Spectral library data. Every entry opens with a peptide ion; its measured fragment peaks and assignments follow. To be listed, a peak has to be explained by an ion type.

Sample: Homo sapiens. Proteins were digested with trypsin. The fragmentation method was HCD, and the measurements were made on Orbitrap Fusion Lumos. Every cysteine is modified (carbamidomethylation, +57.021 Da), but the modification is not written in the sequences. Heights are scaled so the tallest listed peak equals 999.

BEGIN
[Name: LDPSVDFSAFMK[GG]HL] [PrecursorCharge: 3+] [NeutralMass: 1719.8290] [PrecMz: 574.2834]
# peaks
201.123 789 a2
229.118 999 b2
266.149 250 int(PSV-H2O)
269.160 594 y2
284.162 337 int(PSV)
399.189 870 int(DPSV)
511.304 360 y3
642.341 615 y4
746.870 614 y12++
747.368 813 y12++ isotope
789.408 784 y5
860.449 595 y6
947.478 640 y7
1094.542 419 y8
1209.581 516 y9
1210.581 518 y9 isotope
END
Conf.: secure